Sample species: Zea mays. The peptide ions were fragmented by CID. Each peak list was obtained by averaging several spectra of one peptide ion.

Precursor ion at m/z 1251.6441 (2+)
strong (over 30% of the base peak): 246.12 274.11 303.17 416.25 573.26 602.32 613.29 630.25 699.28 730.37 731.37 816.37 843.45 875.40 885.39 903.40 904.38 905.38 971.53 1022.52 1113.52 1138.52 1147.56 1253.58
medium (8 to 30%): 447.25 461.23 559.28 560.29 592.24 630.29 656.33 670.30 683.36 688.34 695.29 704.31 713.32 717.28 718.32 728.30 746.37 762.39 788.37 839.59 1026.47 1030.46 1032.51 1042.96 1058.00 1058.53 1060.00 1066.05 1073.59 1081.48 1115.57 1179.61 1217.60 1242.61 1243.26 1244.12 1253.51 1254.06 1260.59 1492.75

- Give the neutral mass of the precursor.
  Subtract 1.00728 from the m/z and multiply the result by 2: 2501.274 Da.

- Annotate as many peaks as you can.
  303.17 is y2 +QR; 416.25 is y3 +L; 602.32 is y5 +DA; 730.37 is y6 +Q; 843.45 is y7 +I; 971.53 is y8 +Q; 274.11 is b2 +C(cam)L; 573.26 is b5 +VAE; 630.29 is b6 +G; 816.37 is b7 +W; 903.40 is b8 +S; 1113.52 is b10 +PI; 1260.59 is b11 +F; 885.39 is b8-18; 246.12 is a2; 788.37 is a7; 875.40 is a8; 1242.61 is precursor-18^2+

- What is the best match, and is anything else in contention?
  C(cam)LVAEGWSPIFASIQIQDALQR
Confidence: very high, 99%

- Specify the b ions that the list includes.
  b2, b5, b6, b7, b8, b10 and b11.

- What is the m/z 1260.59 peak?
  The peak at m/z 1260.59 is the ion b11, which here means the first 11 residues (CLVAEGWSPIF), charge 1+.